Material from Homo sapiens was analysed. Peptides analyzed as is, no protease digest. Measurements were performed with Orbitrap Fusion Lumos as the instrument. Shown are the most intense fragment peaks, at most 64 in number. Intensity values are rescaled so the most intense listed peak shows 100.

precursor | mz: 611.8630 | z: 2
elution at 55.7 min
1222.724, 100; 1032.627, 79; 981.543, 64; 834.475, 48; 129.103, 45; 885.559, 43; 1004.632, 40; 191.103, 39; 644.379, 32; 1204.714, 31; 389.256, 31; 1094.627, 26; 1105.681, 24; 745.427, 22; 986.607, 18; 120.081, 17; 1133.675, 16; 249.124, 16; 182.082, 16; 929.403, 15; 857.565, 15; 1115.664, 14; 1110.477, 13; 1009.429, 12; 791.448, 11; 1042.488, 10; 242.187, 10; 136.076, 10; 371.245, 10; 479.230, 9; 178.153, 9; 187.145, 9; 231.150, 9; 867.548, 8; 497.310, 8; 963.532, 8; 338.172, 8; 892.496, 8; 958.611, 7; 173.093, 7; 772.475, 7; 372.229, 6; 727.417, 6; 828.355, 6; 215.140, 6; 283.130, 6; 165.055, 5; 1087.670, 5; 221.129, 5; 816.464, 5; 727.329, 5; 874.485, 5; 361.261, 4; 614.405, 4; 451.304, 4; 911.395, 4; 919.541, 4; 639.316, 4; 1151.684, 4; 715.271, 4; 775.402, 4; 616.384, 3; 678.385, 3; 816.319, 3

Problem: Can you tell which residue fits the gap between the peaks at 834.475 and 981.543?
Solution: The gap is 147.068, which matches phenylalanine (F), residue mass 147.068.

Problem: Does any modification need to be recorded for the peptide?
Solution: No modifications to list.

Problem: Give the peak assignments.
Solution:
* 191.103 = y2 +TA
* 338.172 = y3 +F
* 834.475 = y8
* 981.543 = y9 +F
* 1094.627 = y10 +L
* 242.187 = b2 +KL
* 389.256 = b3 +F
* 614.405 = b5 +PK
* 772.475 = b7 +GT
* 885.559 = b8 +I
* 1032.627 = b9 +F
* 1133.675 = b10 +T
* 173.093 = y2-H2O
* 816.464 = y8-H2O
* 963.532 = y9-H2O
* 371.245 = b3-H2O
* 372.229 = b3-NH3
* 867.548 = b8-H2O
* 1115.664 = b10-H2O
* 361.261 = a3
* 857.565 = a8
* 1004.632 = a9
* 1105.681 = a10
* 1222.724 = parent
* 187.145 = TI-CO internal
* 215.140 = TI internal
* 221.129 = FT-CO internal
* 249.124 = FT internal
* 497.310 = PKGTI internal
* 644.379 = PKGTIF internal
* 120.081 = imm. F

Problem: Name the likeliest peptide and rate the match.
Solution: KLFPKGTIFTA
Match confidence: very high

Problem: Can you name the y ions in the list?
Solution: y2, y3, y8, y9 and y10.